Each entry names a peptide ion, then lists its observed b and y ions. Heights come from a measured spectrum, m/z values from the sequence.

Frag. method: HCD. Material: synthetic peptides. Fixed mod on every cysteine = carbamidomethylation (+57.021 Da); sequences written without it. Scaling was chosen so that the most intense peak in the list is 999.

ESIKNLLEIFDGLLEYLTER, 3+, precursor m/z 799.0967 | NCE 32
    175.1190|341 y1
    304.1616|203 y2
    405.2092|342 y3
    462.2453|97 y7++
    464.2609|61 b8++
    518.2933|327 y4
    520.8030|60 b9++
    681.3566|639 y5
    685.3879|103 b6
    793.4454|72 b14++
    810.3992|999 y6
    923.4833|949 y7
    927.5146|461 b8
    1036.5674|74 y8
    1040.5986|326 b9
    1093.5887|397 y9
    1208.6157|421 y10
    1355.6842|106 y11

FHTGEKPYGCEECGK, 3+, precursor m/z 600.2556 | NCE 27
    147.1128|42 y1
    204.1343|32 y2
    285.1346|536 b2
    364.1649|57 y3
    386.1823|60 b3
    399.2007|13 b7++
    480.7323|24 b8++
    493.2075|26 y4
    509.2431|10 b9++
    550.2128|119 y9++
    572.2463|20 b5
    589.2584|10 b10++
    614.2603|68 y10++
    622.2501|18 y5
    653.7797|9 b11++
    678.7816|13 y11++
    700.3413|26 b6
    707.2923|185 y12++
    718.3010|24 b12++
    757.8162|999 y13++
    782.2808|29 y6
    826.3456|25 y14++
    826.8270|19 b14++
    839.3022|92 y7
    1002.3655|40 y8
    1099.4183|191 y9

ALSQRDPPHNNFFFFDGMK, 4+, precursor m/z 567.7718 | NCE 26
    147.1128|90 y1
    185.1284|133 b2
    278.1533|12 y2
    299.1387|62 y5++
    335.1747|189 y3
    336.1772|37 b6++
    372.6729|91 y6++
    410.8707|34 b11+++
    446.2071|17 y7++
    450.2017|192 y4
    556.3202|29 b5
    558.7809|118 b10++
    597.2701|593 y5
    615.8024|773 b11++
    666.3090|38 y16+++
    671.3471|296 b6
    689.3365|999 b12++
    695.3196|385 y17+++
    744.3385|749 y6
    762.8707|405 b13++
    768.3999|17 b7
    799.3665|147 y13++
    836.4050|114 b14++
    891.4069|150 y7

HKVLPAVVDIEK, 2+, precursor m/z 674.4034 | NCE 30
    147.1128|480 y1
    266.1612|719 b2
    276.1554|157 y2
    365.2296|397 b3
    389.2395|137 y3
    478.3136|341 b4
    480.2873|292 b9++
    504.2664|132 y4
    603.3348|163 y5
    605.8739|249 y11++
    702.4033|46 y6
    745.4719|67 b7
    870.4931|957 y8
    959.5673|180 b9
    983.5771|480 y9
    1072.6514|67 b10
    1082.6456|999 y10
    1210.7406|178 y11

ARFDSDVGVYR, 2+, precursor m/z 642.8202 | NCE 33
    175.1190|365 y1
    228.1455|133 b2
    338.1823|69 y2
    490.2408|404 b4
    494.2722|161 y4
    593.3406|999 y5
    607.3016|37 y10++
    692.2998|884 b6
    708.3675|64 y6
    791.3682|69 b7
    795.3995|538 y7
    848.3897|320 b8
    910.4265|219 y8
    947.4581|287 b9
    1057.4949|497 y9
    1110.5215|118 b10

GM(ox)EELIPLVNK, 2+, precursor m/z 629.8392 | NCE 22
    147.1128|19 y1
    205.0641|223 b2
    261.1557|182 y2
    334.1067|109 b3
    360.2242|55 y3
    398.7682|1 y7++
    463.1493|113 b4
    473.3082|18 y4
    527.8108|20 y9++
    570.3610|999 y5
    576.2334|195 b5
    601.3285|28 y10++
    683.4450|233 y6
    689.3174|345 b6
    786.3702|8 b7
    796.5291|150 y7
    899.4543|18 b8
    925.5717|89 y8
    998.5227|61 b9
    1054.6143|208 y9
    1112.5657|8 b10

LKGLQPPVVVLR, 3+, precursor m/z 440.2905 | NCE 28
    175.1190|72 y1
    194.1394|13 y3++
    242.1863|53 b2
    243.6736|35 y4++
    270.6788|65 b5++
    288.2030|103 y2
    299.2078|12 b3
    319.2052|224 b6++
    341.7342|232 y6++
    367.7316|79 b7++
    387.2714|294 y3
    390.2605|999 y7++
    412.2918|14 b4
    417.2658|25 b8++
    486.3398|845 y4
    540.3504|327 b5
    585.4083|322 y5
    603.3901|39 y11++
    637.4032|123 b6
    682.4610|731 y6
    779.5138|238 y7
    833.5244|106 b8
    932.5928|18 b9

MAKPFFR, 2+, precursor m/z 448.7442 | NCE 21
    175.1190|58 y1
    203.0849|88 b2
    331.1798|59 b3
    347.7054|390 y5++
    383.2239|116 y6++
    566.3085|999 y4
    694.4035|222 y5
    765.4406|138 y6

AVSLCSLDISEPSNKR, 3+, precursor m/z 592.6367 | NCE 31
    171.1128|494 b2
    175.1190|88 y1
    258.1448|176 b3
    301.1745|110 y5++
    303.2139|22 y2
    371.2289|17 b4
    409.2118|31 y7++
    417.2568|8 y3
    465.7538|55 y8++
    504.2889|37 y4
    523.2673|85 y9++
    531.2595|14 b5
    579.8093|85 y10++
    601.3416|549 y5
    618.2916|9 b6
    623.3253|314 y11++
    703.3406|801 y12++
    730.3842|132 y6
    731.3756|55 b7
    759.8827|200 y13++
    801.3956|11 b15++
    803.3987|999 y14++
    817.4163|436 y7
    846.4026|13 b8
    852.9329|24 y15++
    930.5003|164 y8
    959.4866|18 b9
    1045.5272|229 y9
    1046.5187|102 b10
    1158.6113|70 y10
    1245.6433|95 y11
    1405.6740|35 y12

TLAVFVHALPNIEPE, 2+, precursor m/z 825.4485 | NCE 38
    148.0604|70 y1
    215.1390|94 b2
    245.1132|999 y2
    286.1761|92 b3
    374.1558|4 y3
    384.7238|1 b7++
    385.2445|45 b4
    420.2423|4 b8++
    476.7844|1 b9++
    532.3130|55 b5
    631.3813|28 b6
    698.3356|5 y6
    768.4403|73 b7
    839.4774|144 b8
    952.5615|90 b9
    1049.6143|2 b10
    1163.6571|29 b11
    1265.6525|1 y11
    1276.7412|9 b12
    1405.7838|10 b13

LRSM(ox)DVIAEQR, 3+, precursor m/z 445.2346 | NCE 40
    175.1190|378 y1
    252.1323|34 y4++
    252.6336|92 b4++
    270.1924|91 b2
    303.1775|502 y2
    310.1471|151 b5++
    357.2245|47 b3
    432.2201|170 y3
    503.2572|892 y4
    504.2599|362 b4
    616.3413|669 y5
    619.2868|999 b5
    715.4097|44 y6
    718.3552|216 b6

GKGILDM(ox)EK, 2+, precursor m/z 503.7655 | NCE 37
    147.1128|262 y1
    186.1237|999 b2
    243.1452|225 b3
    276.1554|213 y2
    356.2292|109 b4
    423.1908|548 y3
    469.3133|34 b5
    475.2548|74 y8++
    538.2177|460 y4
    584.3402|51 b6
    651.3018|657 y5
    764.3859|145 y6
    821.4073|845 y7